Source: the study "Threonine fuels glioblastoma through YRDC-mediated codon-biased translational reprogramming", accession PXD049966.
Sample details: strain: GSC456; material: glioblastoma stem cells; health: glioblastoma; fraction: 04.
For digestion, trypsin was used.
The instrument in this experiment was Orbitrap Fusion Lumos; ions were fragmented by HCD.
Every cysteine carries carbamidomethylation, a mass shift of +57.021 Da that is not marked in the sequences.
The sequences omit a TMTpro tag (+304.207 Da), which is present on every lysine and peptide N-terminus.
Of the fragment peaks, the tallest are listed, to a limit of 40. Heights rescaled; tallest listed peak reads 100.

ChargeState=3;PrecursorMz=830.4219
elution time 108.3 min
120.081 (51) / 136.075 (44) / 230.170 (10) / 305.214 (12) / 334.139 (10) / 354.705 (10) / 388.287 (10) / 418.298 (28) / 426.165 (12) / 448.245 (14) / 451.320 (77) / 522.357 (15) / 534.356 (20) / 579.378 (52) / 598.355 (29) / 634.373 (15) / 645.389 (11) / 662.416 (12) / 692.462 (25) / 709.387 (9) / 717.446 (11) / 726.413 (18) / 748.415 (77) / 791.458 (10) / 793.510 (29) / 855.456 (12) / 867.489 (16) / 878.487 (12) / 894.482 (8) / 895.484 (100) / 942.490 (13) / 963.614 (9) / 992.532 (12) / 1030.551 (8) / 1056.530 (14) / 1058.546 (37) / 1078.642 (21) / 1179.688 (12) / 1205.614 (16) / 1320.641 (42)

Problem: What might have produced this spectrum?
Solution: ISENFYFDLNSEQM[Oxidation]K (secure, 99%)

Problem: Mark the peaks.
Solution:
  895.484 b5
  748.415 b4
  451.320 y1
  120.081 Imm-F
  136.075 Imm-Y
  1320.641 b8
  1058.546 b6
  598.355 y2
  418.298 b1
  534.356 y2-CH4SO
  726.413 y3
  867.489 a5
  1205.614 b7
  634.373 b3
  1056.530 y6
  942.490 y5
  662.416 y3-CH4SO
  992.532 y6-CH4SO
  305.214 intact tag
  426.165 int. YFD
  855.456 y4
  878.487 y5-CH4SO
  791.458 y4-CH4SO
  709.387 y3-NH3
  1030.551 a6

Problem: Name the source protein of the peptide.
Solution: Dedicator of cytokinesis protein 7 (DOCK7, Q96N67), residues 296 to 310.

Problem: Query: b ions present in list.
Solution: b1, b3, b4, b5, b6, b7 and b8.

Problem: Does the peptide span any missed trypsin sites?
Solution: Count: 0.

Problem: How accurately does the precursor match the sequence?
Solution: Computed m/z 830.4220, giving -0.1 ppm error.